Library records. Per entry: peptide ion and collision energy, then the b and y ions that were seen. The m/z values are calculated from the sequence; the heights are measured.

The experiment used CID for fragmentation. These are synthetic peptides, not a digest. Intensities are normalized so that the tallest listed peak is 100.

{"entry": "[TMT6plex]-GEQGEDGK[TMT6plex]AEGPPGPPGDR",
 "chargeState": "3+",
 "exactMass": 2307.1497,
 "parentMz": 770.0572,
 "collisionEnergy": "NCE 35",
 "Mz": [287.192, 396.704, 416.234, 444.220, 541.273, 544.293, 598.294, 601.314, 630.335, 665.854, 695.347, 703.883, 730.357, 732.394, 758.886, 789.907, 792.400, 807.412, 845.384, 849.421, 855.939, 882.939, 884.449, 902.405, 932.976, 946.969, 978.464, 981.502, 1010.013, 1011.490, 1049.501, 1067.526, 1459.743, 1463.780, 1516.764],
 "intensity": [2, 1, 6, 2, 6, 3, 3, 3, 13, 13, 6, 4, 70, 100, 15, 8, 8, 8, 77, 34, 3, 6, 17, 1, 2, 2, 4, 1, 1, 2, 6, 62, 2, 1, 2],
 "label": ["b1", "y8++", "b2", "y4", "y5", "b3", "y6", "b4", "b8++", "b9++", "y7", "y12++", "b5", "y13++", "b11++", "y14++", "y8", "b12++", "b6", "y9", "b13++", "y16++", "b14++", "b7", "b15++", "y17++", "y10", "b16++", "b17++", "y18++", "y11", "b18++", "b10", "y13", "b11"]}

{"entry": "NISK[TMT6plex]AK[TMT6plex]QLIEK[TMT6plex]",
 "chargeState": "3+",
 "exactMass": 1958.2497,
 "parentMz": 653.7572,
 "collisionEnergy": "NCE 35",
 "Mz": [376.276, 505.318, 614.893, 618.402, 671.435, 672.424, 727.977, 731.486, 792.498, 1228.778],
 "intensity": [20, 40, 100, 41, 73, 14, 35, 20, 23, 1],
 "label": ["y1", "y2", "b7++", "y3", "b8++", "b4", "b9++", "y4", "b10++", "b7"]}

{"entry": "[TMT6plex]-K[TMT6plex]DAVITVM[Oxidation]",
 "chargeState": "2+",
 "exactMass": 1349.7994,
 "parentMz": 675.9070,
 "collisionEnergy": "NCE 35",
 "Mz": [265.122, 366.169, 436.784, 479.253, 493.326, 543.850, 593.384, 702.455, 872.561, 985.645, 1086.692, 1185.761],
 "intensity": [5, 5, 21, 8, 39, 68, 100, 13, 13, 26, 8, 5],
 "label": ["y2", "y3", "b4++", "y4", "b5++", "b6++", "b7++", "b2", "b4", "b5", "b6", "b7"]}

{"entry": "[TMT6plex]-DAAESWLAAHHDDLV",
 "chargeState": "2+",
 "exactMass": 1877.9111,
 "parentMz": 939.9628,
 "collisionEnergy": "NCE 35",
 "Mz": [345.197, 416.234, 487.271, 588.793, 598.283, 616.314, 641.325, 696.831, 703.346, 709.854, 735.342, 767.868, 806.379, 824.881, 877.416, 881.423, 889.425, 990.500, 1002.509, 1073.547, 1144.584, 1176.580, 1263.612, 1281.642, 1534.729],
 "intensity": [5, 3, 3, 2, 14, 8, 12, 4, 7, 12, 16, 31, 11, 100, 10, 67, 13, 5, 19, 25, 33, 3, 5, 14, 2],
 "label": ["b1", "b2", "b3", "y10++", "y5", "b4", "b10++", "y12++", "b5", "b11++", "y6", "y14++", "y7", "b13++", "y8", "b14++", "b6", "y9", "b7", "b8", "b9", "y10", "y11", "b10", "y14"]}

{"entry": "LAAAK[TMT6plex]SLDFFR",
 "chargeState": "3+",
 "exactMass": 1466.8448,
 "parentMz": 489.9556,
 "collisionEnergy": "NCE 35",
 "Mz": [175.119, 185.128, 256.166, 322.187, 327.203, 342.734, 349.187, 386.250, 392.703, 442.792, 469.256, 500.305, 571.332, 573.840, 584.283, 677.888, 684.461, 697.367, 771.493, 784.399],
 "intensity": [6, 14, 4, 2, 9, 69, 1, 21, 1, 100, 15, 25, 52, 10, 96, 25, 1, 9, 2, 33],
 "label": ["y1", "b2", "b3", "y2", "b4", "b5++", "y5++", "b6++", "y6++", "b7++", "y3", "b8++", "y7++", "b9++", "y4", "y10++", "b5", "y5", "b6", "y6"]}

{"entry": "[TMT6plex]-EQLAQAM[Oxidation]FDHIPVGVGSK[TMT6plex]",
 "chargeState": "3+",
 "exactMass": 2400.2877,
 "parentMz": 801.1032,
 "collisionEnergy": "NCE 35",
 "Mz": [376.276, 436.774, 463.308, 520.329, 561.845, 600.355, 619.398, 671.393, 676.419, 708.843, 765.385, 766.411, 775.488, 863.445, 870.488, 872.540, 891.956, 941.490, 985.624, 1017.524, 1122.683, 1164.592, 1279.619],
 "intensity": [1, 2, 1, 7, 2, 2, 3, 2, 20, 74, 53, 16, 2, 3, 2, 100, 2, 3, 4, 2, 2, 2, 5],
 "label": ["y1", "y7++", "y2", "y3", "y9++", "b3", "y4", "b4", "y5", "b10++", "b11++", "y12++", "y6", "b13++", "b6", "y7", "b14++", "b15++", "y8", "b7", "y9", "b8", "b9"]}

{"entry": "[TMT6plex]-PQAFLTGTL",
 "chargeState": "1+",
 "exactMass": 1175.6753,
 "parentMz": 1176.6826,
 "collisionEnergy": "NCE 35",
 "Mz": [455.282, 526.319, 673.387, 786.471, 887.519, 944.540, 1045.588],
 "intensity": [19, 36, 80, 100, 82, 35, 94],
 "label": ["b2", "b3", "b4", "b5", "b6", "b7", "b8"]}

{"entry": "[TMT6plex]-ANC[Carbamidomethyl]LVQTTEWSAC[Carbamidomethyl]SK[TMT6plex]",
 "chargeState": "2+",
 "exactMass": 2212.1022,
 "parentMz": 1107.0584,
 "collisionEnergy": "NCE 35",
 "Mz": [376.276, 415.250, 463.308, 575.281, 623.338, 688.365, 694.376, 763.380, 781.408, 787.433, 915.492, 967.487, 1016.540, 1197.577, 1246.630, 1298.625, 1426.683, 1432.709, 1519.741, 1525.752, 1590.778, 1638.836, 1750.809, 1798.867],
 "intensity": [17, 17, 25, 42, 33, 67, 33, 8, 67, 75, 67, 100, 50, 50, 58, 67, 67, 33, 8, 42, 8, 17, 8, 25],
 "label": ["y1", "b2", "y2", "b3", "y3", "b4", "y4", "y11++", "y5", "b5", "b6", "y6", "b7", "y8", "b9", "y9", "y10", "b10", "b11", "y11", "b12", "y12", "b13", "y13"]}

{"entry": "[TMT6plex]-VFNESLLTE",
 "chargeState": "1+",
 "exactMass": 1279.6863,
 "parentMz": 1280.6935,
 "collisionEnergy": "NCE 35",
 "Mz": [476.307, 562.308, 590.350, 691.351, 719.393, 805.394, 806.425, 919.509, 952.462, 1032.593, 1133.640],
 "intensity": [3, 1, 9, 6, 24, 1, 30, 63, 1, 100, 53],
 "label": ["b2", "y5", "b3", "y6", "b4", "y7", "b5", "b6", "y8", "b7", "b8"]}

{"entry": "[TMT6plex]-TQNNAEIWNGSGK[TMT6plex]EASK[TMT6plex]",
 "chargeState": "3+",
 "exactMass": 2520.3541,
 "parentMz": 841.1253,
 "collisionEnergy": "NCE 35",
 "Mz": [331.218, 376.276, 459.276, 463.308, 510.826, 534.345, 539.337, 573.319, 582.853, 611.364, 663.387, 668.385, 687.362, 758.399, 761.425, 817.967, 882.488, 887.442, 918.007, 929.994, 975.028, 994.516, 1000.526, 1020.645, 1030.034, 1032.050, 1073.550, 1077.667, 1096.079, 1164.699, 1186.605, 1221.720, 1300.648, 1335.763, 1357.670, 1444.702, 1501.723, 1521.843, 1634.927],
 "intensity": [11, 26, 13, 17, 11, 40, 26, 23, 23, 45, 34, 49, 40, 34, 77, 70, 32, 100, 43, 43, 28, 68, 70, 11, 30, 30, 34, 19, 30, 40, 23, 26, 21, 19, 6, 4, 4, 21, 4],
 "label": ["b1", "y1", "b2", "y2", "y5++", "y3", "y6++", "b3", "y7++", "y8++", "y4", "y9++", "b4", "b5", "y10++", "y11++", "y12++", "b6", "y13++", "b13++", "y14++", "b14++", "b7", "y5", "b15++", "y15++", "b16++", "y6", "y16++", "y7", "b8", "y8", "b9", "y9", "b10", "b11", "b12", "y10", "y11"]}

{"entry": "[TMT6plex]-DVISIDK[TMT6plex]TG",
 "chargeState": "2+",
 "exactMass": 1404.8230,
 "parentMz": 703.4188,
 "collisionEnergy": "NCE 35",
 "Mz": [345.197, 444.266, 534.345, 557.350, 615.379, 644.382, 649.372, 665.903, 757.466, 762.456, 849.488, 872.493, 962.572, 1061.640],
 "intensity": [42, 36, 100, 34, 18, 20, 19, 23, 9, 11, 50, 89, 34, 19],
 "label": ["b1", "b2", "y3", "b3", "b7++", "b4", "y4", "b8++", "b5", "y5", "y6", "b6", "y7", "y8"]}

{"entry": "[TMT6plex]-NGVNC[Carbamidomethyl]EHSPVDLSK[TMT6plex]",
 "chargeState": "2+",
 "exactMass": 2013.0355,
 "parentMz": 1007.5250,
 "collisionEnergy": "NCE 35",
 "Mz": [344.213, 376.276, 401.235, 463.308, 500.303, 576.392, 612.785, 614.346, 620.840, 691.419, 719.833, 774.377, 776.375, 790.487, 807.411, 819.891, 835.922, 887.540, 903.419, 974.572, 1040.478, 1111.631, 1127.510, 1224.563, 1240.673, 1323.631, 1400.704, 1438.658, 1514.747, 1551.742, 1638.774, 1670.837],
 "intensity": [6, 17, 8, 15, 14, 100, 3, 19, 3, 24, 8, 21, 3, 4, 1, 2, 4, 98, 51, 58, 42, 43, 60, 1, 8, 13, 12, 74, 17, 10, 7, 4],
 "label": ["b1", "y1", "b2", "y2", "b3", "y3", "b9++", "b4", "y9++", "y4", "b11++", "b5", "b12++", "y5", "y12++", "b13++", "y13++", "y6", "b6", "y7", "b7", "y8", "b8", "b9", "y9", "b10", "y10", "b11", "y11", "b12", "b13", "y13"]}